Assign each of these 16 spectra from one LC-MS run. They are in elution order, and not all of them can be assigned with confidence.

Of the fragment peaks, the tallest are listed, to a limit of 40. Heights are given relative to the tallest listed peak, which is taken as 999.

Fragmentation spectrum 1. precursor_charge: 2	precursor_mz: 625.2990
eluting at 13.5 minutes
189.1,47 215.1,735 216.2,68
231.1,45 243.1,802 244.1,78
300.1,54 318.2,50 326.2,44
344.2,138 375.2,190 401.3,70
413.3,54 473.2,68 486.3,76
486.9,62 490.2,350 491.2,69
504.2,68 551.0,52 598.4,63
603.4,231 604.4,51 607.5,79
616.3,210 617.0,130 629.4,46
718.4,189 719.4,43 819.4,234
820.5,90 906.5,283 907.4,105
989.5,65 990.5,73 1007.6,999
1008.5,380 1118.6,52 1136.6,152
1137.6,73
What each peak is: 318.2 is y3+, 375.2 is y4+, 490.2 is y5+, 603.4 is y6+, 718.4 is y7+, 819.4 is y8+, 906.5 is y9+, 1007.6 is y10+, 1136.6 is y11+, 243.1 is b2+, 344.2 is b3+, 473.2 is y5-NH3+, 401.3 is y8-H2O++, 989.5 is y10-H2O+, 990.5 is y10-NH3+, 1118.6 is y11-H2O+, 326.2 is b3-H2O+, 413.3 is b4-H2O+, 629.4 is b6-H2O+, 215.1 is a2+, 616.3 is parent-H2O++, 491.2 is y5+ isotope, 604.4 is y6+ isotope, 719.4 is y7+ isotope, 820.5 is y8+ isotope, 907.4 is y9+ isotope, 1008.5 is y10+ isotope, 1137.6 is y11+ isotope
Proposed peptide: IETSTDLN(+0.98)GNGK (confident)

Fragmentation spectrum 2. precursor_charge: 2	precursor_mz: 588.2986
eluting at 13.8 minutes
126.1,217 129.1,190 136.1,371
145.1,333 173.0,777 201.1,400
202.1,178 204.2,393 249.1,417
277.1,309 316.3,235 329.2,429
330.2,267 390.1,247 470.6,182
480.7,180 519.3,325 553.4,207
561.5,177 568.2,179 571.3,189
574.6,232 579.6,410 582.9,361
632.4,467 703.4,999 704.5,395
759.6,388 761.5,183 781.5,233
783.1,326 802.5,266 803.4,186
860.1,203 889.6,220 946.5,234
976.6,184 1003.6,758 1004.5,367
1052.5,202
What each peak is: 204.2 is y2+, 390.1 is y4+, 519.3 is y5+, 632.4 is y6+, 703.4 is y7+, 802.5 is y8+, 889.6 is y9+, 946.5 is y10+, 1003.6 is y11+, 173.0 is b2+, 129.1 is y1-H2O+, 145.1 is a2+, 579.6 is parent-H2O++, 704.5 is y7+ isotope, 1004.5 is y11+ isotope
Proposed peptide: ATGGSVALQ(+0.98)ADGK (confident)

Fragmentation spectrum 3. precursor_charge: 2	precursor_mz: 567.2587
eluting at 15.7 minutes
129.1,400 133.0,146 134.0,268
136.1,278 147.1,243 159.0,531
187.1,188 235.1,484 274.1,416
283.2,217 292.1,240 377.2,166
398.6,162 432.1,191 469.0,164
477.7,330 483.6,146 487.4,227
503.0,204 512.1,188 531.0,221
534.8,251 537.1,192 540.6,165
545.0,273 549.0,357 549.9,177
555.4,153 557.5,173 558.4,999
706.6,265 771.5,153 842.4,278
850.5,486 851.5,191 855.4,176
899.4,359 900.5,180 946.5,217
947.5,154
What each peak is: 134.0 is y1+, 235.1 is y2+, 512.1 is b4+, 771.5 is b7+, 899.4 is b9+, 432.1 is y5-H2O+, 274.1 is b2-H2O+, 292.1 is y3+ or b2+, 842.4 is y9+ or b8+, 558.4 is parent-H2O++, 136.1 is Imm-Y, 900.5 is b9+ isotope
Proposed peptide: KYGYTASAGTD (confident)

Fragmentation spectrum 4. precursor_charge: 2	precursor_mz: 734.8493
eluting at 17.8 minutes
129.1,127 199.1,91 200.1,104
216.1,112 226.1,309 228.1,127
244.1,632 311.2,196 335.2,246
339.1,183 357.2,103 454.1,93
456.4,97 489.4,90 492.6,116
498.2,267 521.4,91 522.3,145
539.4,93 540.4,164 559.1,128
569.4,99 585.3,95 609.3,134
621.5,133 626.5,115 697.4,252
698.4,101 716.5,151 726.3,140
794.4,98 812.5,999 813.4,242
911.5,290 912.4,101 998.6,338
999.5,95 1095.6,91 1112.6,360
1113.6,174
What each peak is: 335.2 is y3+, 498.2 is y4+, 626.5 is y5+, 697.4 is y6+, 812.5 is y7+, 911.5 is y8+, 456.4 is y8++, 998.6 is y9+, 1112.6 is y10+, 244.1 is b2+, 357.2 is b3+, 129.1 is y1-H2O+, 609.3 is y5-NH3+, 794.4 is y7-H2O+, 226.1 is b2-H2O+, 339.1 is b3-H2O+, 540.4 is b5-H2O+, 216.1 is a2+ or y2-H2O+, 698.4 is y6+ isotope, 813.4 is y7+ isotope, 912.4 is y8+ isotope, 999.5 is y9+ isotope, 1113.6 is y10+ isotope
Proposed peptide: ENINSVN(+0.98)AQYTSK (probable); alternatively ENINSVNAQ(+0.98)YTSK (unlikely)

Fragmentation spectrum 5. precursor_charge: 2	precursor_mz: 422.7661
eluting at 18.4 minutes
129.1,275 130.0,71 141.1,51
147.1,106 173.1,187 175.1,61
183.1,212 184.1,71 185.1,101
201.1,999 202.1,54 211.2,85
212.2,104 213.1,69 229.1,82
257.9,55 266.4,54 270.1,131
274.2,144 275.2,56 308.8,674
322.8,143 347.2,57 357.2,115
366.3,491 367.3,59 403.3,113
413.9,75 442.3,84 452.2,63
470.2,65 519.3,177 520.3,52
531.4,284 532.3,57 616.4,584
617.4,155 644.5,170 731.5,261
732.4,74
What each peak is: 175.1 is y1+, 274.2 is y2+, 403.3 is y3+, 531.4 is y4+, 266.4 is y4++, 644.5 is y5+, 322.8 is y5++, 731.5 is y6+, 366.3 is y6++, 201.1 is b2+, 442.3 is b4+, 183.1 is b2-H2O+, 173.1 is a2+, 413.9 is parent-H2O++, 532.3 is y4+ isotope, 732.4 is y6+ isotope
Proposed peptide: ISIKEVR (possible); alternatively ISLKEVR (possible)

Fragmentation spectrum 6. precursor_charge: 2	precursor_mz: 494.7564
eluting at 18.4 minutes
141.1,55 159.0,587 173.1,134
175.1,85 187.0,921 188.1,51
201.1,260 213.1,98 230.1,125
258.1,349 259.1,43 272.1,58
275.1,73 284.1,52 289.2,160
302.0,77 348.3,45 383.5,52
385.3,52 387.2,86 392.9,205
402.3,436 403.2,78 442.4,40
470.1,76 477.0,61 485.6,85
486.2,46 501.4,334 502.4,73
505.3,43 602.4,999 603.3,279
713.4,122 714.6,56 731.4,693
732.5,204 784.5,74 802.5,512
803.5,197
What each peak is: 175.1 is y1+, 289.2 is y2+, 402.3 is y3+, 501.4 is y4+, 602.4 is y5+, 731.4 is y6+, 802.5 is y7+, 187.0 is b2+, 258.1 is b3+, 387.2 is b4+, 272.1 is y2-NH3+, 385.3 is y3-NH3+, 713.4 is y6-H2O+, 784.5 is y7-H2O+, 392.9 is y7-H2O++, 159.0 is a2+, 230.1 is a3+, 485.6 is parent-H2O++, 403.2 is y3+ isotope, 502.4 is y4+ isotope, 603.3 is y5+ isotope, 714.6 is y6-H2O+ isotope, 732.5 is y6+ isotope, 803.5 is y7+ isotope
Proposed peptide: DAAETVLNR (confident)

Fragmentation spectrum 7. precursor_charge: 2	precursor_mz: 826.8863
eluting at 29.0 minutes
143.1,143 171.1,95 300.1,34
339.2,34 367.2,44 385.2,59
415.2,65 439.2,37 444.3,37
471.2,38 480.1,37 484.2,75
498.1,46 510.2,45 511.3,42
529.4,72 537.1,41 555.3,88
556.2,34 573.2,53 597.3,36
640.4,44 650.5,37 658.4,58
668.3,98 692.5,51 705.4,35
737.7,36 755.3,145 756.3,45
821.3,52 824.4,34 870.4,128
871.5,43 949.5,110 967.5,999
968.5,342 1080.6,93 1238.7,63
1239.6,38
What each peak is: 439.2 is y3+, 510.2 is y4+, 597.3 is y5+, 755.3 is y7+, 870.4 is y8+, 967.5 is y9+, 484.2 is y9++, 1080.6 is y10+, 1238.7 is y12+, 171.1 is b2+, 300.1 is b3+, 415.2 is b4+, 573.2 is b6+, 949.5 is y9-H2O+, 555.3 is b6-H2O+, 668.3 is b7-H2O+, 143.1 is a2+, 444.3 is a5+, 658.4 is a7+, 556.2 is b6-H2O+ isotope, 756.3 is y7+ isotope, 871.5 is y8+ isotope, 968.5 is y9+ isotope, 1239.6 is y12+ isotope
Proposed peptide: GIEDGTLPN(+0.98)GTSAYEK (confident)

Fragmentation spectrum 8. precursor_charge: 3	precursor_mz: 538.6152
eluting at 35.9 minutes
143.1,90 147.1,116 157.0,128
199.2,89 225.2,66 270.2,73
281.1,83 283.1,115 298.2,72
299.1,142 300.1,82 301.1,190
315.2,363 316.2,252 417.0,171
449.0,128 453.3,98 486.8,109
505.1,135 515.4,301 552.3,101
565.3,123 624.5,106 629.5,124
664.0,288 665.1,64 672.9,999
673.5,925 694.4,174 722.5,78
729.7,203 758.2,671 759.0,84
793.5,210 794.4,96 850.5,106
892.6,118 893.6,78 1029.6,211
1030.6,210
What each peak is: 147.1 is y1+, 315.2 is y3+, 565.3 is y5+, 694.4 is y6+, 793.5 is y7+, 892.6 is y8+, 1029.6 is y9+, 515.4 is y9++, 624.5 is y10++, 672.9 is y11++, 449.0 is y11+++, 729.7 is y12++, 486.8 is y12+++, 758.2 is y13++, 157.0 is b2+, 270.2 is b3+, 722.5 is b6+, 298.2 is y3-NH3+, 664.0 is y11-H2O++, 794.4 is y7+ isotope, 893.6 is y8+ isotope
Proposed peptide: VGLPW(+31.99)HVVESYPAK (probable)

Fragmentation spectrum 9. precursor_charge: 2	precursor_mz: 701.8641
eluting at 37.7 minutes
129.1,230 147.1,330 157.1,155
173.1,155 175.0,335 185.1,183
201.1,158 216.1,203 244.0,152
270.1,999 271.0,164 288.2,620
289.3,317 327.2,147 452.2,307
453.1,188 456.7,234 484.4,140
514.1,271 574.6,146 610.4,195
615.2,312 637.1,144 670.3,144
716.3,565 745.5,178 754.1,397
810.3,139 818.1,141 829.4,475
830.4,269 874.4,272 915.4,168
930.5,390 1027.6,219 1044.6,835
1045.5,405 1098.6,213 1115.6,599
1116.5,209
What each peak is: 452.2 is y4+, 615.2 is y5+, 716.3 is y6+, 829.4 is y7+, 930.5 is y8+, 1044.6 is y9+, 1115.6 is y10+, 175.0 is b2+, 288.2 is b3+, 129.1 is y1-H2O+, 201.1 is y2-NH3+, 456.7 is y8-H2O++, 1098.6 is y10-NH3+, 157.1 is b2-H2O+, 270.1 is b3-H2O+, 670.3 is b7-NH3+, 147.1 is y1+ or a2+, 830.4 is y7+ isotope, 1045.5 is y9+ isotope, 1116.5 is y10+ isotope
Proposed peptide: SSLANTLTYYAAK (confident)

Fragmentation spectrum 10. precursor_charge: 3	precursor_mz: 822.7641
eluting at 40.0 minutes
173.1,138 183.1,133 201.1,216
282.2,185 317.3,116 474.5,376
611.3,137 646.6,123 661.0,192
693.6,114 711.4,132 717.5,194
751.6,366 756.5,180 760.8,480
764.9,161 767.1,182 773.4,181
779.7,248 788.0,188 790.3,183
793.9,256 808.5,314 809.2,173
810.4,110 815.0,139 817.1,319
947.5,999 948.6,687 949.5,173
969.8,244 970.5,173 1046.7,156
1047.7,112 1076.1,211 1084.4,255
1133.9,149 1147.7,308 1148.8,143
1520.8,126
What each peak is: 317.3 is y3+, 751.6 is y7+, 947.5 is y9+, 474.5 is y9++, 1046.7 is y10+, 1147.7 is y11+, 969.8 is y19++, 1084.4 is y22++, 1133.9 is y23++, 756.5 is y23+++, 201.1 is b2+, 760.8 is b16++, 808.5 is b17++, 183.1 is b2-H2O+, 282.2 is b3-H2O+, 173.1 is a2+, 817.1 is parent-H2O+++, 948.6 is y9+ isotope, 1047.7 is y10+ isotope, 1148.8 is y11+ isotope
Proposed peptide: VTVGTANGKPGDTVTVPVTFADVAK, carrying a sodium ion in place of a proton (+21.982 Da) at an undetermined site (possible)

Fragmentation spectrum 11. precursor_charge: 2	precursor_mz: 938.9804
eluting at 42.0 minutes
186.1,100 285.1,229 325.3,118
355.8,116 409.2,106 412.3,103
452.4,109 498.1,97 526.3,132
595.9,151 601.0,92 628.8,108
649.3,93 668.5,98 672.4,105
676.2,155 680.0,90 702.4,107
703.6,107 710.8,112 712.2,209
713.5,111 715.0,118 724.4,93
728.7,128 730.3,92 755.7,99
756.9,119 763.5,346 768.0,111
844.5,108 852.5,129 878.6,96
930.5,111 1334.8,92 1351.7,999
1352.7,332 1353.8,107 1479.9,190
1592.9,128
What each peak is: 409.2 is y3+, 763.5 is y7+, 878.6 is y8+, 1351.7 is y12+, 712.2 is y13++, 1479.9 is y14+, 1592.9 is y15+, 186.1 is b2+, 285.1 is b3+, 526.3 is b6+, 724.4 is b8+, 852.5 is b9+, 649.3 is y6-NH3+, 1352.7 is y12+ isotope
Proposed peptide: GQVLGAPTQFN(+0.98)PSGIAYR (probable)

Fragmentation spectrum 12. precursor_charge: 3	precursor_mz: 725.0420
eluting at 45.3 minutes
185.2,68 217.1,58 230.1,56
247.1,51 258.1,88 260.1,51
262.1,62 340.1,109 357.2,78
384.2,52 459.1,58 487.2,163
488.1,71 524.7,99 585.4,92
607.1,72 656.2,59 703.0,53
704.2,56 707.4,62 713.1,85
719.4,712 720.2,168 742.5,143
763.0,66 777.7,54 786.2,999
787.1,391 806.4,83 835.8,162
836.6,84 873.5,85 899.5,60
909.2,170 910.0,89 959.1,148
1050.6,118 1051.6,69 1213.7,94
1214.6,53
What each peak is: 260.1 is y2+, 742.5 is y7+, 873.5 is y8+, 786.2 is y15++, 524.7 is y15+++, 835.8 is y16++, 909.2 is y17++, 258.1 is b2+, 357.2 is b3+, 340.1 is b3-NH3+, 487.2 is b4-NH3+, 585.4 is b5-H2O+, 707.4 is b13-H2O++, 230.1 is a2+, 719.4 is parent-H2O+++, 488.1 is b4-NH3+ isotope
Proposed peptide: QEVFVPAGWTGKMPNGDVIK (probable)

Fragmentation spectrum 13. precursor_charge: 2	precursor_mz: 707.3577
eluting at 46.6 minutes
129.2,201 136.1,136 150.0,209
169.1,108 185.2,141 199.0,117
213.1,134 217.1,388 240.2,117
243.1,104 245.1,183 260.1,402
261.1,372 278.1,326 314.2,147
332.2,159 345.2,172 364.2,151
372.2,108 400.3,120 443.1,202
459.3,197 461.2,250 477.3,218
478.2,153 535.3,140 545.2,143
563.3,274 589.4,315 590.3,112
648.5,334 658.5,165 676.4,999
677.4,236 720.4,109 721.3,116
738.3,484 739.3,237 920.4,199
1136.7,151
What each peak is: 150.0 is y1+, 278.1 is y2+, 738.3 is y6+, 400.3 is b4+, 563.3 is b5+, 676.4 is b6+, 920.4 is b8+, 1136.7 is b10+, 260.1 is y2-H2O+, 477.3 is y4-NH3+, 720.4 is y6-H2O+, 721.3 is y6-NH3+, 545.2 is b5-H2O+, 658.5 is b6-H2O+, 372.2 is a4+, 535.3 is a5+, 136.1 is Imm-Y, 677.4 is b6+ isotope, 739.3 is y6+ isotope
Proposed peptide: KASIYIPFSEQM (confident)

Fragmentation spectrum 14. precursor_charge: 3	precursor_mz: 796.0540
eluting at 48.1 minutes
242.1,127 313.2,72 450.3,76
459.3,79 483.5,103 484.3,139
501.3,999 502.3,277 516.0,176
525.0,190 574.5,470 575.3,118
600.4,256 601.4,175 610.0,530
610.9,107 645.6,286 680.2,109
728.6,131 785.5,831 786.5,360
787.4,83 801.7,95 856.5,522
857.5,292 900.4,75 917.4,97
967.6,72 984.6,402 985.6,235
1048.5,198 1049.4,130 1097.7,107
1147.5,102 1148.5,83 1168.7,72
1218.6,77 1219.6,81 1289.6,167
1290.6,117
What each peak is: 501.3 is y4+, 600.4 is y5+, 728.6 is y6+, 785.5 is y7+, 856.5 is y8+, 984.6 is y9+, 1097.7 is y10+, 1168.7 is y11+, 917.4 is b7+, 459.3 is b7++, 1048.5 is b8+, 525.0 is b8++, 1147.5 is b9+, 574.5 is b9++, 1218.6 is b10+, 610.0 is b10++, 1289.6 is b11+, 645.6 is b11++, 801.7 is b14++, 967.6 is y9-NH3+, 900.4 is b7-NH3+, 313.2 is a3+, 502.3 is y4+ isotope, 786.5 is y7+ isotope, 857.5 is y8+ isotope, 985.6 is y9+ isotope, 1049.4 is b8+ isotope, 1148.5 is b9+ isotope, 1290.6 is b11+ isotope
Proposed peptide: QDPEW(+31.99)QTMVAALQAGQVPTQR (likely)

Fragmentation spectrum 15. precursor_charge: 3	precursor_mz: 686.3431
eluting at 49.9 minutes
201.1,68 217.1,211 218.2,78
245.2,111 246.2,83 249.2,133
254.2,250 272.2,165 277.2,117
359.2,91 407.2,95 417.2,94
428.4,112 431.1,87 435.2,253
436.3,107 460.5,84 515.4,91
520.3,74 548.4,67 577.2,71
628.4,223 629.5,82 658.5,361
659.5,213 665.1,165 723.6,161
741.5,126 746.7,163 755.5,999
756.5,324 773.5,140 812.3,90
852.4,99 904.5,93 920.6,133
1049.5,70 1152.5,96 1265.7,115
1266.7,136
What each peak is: 359.2 is y3+, 460.5 is y4+, 658.5 is y6+, 773.5 is y7+, 920.6 is y8+, 1049.5 is y9+, 1265.7 is y11+, 755.5 is y13++, 812.3 is y14++, 272.2 is b3+, 435.2 is b4+, 548.4 is b5+, 254.2 is b3-H2O+, 417.2 is b4-H2O+, 520.3 is a5+
Proposed peptide: ASIYIPFSEQ(+0.98)M(+15.99)DPTTLVK (probable)

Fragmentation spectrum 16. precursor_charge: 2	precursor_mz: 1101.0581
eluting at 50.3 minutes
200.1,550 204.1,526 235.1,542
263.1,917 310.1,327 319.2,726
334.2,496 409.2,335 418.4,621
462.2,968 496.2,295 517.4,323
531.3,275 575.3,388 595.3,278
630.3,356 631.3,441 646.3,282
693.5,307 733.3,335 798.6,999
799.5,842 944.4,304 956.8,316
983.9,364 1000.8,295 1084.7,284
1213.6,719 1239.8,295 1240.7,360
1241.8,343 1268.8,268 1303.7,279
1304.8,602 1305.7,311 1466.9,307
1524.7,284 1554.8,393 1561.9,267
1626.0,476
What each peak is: 204.1 is y2+, 319.2 is y3+, 418.4 is y4+, 517.4 is y5+, 630.3 is y6+, 798.6 is y8+, 1303.7 is y13+, 1466.9 is y14+, 263.1 is b2+, 334.2 is b3+, 462.2 is b4+, 575.3 is b5+, 646.3 is b6+, 733.3 is b7+, 235.1 is a2+
Proposed peptide: DFAQIASYGVM(+15.99)TTPALVVDGK selected as M+2 (confident)

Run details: Experimental condition: organism: Ruminiclostridium cellulolyticum + Desulfovibrio vulgaris + Methanospirillum hungatei + Methanosaeta concilii; strain: H10 + Hildenborough + JF-1 + GP6; material: cells (quad-culture cell pellet); medium: modified VM medium with 10 g/L cellulose. The peptides come from proteins digested with trypsin. Spectra from LTQ Orbitrap Elite, fragmentation method HCD. Low-resolution MS/MS; allow 0.5 m/z on fragment masses.